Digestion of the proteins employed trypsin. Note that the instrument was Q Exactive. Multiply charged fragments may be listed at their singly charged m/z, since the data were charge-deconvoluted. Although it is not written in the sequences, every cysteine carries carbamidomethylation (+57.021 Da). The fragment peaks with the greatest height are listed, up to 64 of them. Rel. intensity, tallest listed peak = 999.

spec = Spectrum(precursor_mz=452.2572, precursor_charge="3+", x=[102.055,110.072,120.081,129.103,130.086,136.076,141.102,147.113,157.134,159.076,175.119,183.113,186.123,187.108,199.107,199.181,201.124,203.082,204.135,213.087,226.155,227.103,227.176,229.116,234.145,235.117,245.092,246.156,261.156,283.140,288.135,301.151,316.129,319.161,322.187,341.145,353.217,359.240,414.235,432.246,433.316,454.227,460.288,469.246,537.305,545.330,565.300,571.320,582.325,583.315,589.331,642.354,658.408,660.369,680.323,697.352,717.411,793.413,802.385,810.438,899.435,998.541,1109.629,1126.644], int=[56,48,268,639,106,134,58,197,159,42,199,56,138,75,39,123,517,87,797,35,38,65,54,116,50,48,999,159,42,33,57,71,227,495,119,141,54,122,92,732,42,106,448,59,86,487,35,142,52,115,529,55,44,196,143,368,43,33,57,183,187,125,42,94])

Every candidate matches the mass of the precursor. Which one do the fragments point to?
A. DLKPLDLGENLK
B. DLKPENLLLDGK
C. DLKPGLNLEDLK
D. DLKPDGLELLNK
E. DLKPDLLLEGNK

Pick B, DLKPENLLLDGK. Count the b and y ions that match: 4 for A, 11 for B, 4 for C, 5 for D and 5 for E.

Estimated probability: 99%
Peak annotations: [(102.06, "immonium E"), (129.10, "y1-H2O"), (130.09, "y1-NH3"), (147.11, "y1"), (186.12, "y2-H2O"), (187.11, "y2-NH3"), (199.11, "internal-PE-CO"), (199.18, "internal-LL-CO"), (201.12, "a2"), (204.14, "y2"), (226.16, "internal-KP"), (227.10, "internal-PE"), (227.18, "internal-LL"), (229.12, "b2"), (301.15, "y3-H2O"), (319.16, "y3"), (341.15, "internal-PEN"), (414.24, "y4-H2O"), (432.25, "y4"), (454.23, "internal-PENL"), (545.33, "y5"), (565.30, "b5-H2O"), (583.32, "b5"), (658.41, "y6"), (680.32, "b6-NH3"), (697.35, "b6"), (793.41, "b7-NH3"), (810.44, "b7"), (1109.63, "y10-NH3"), (1126.64, "y10")]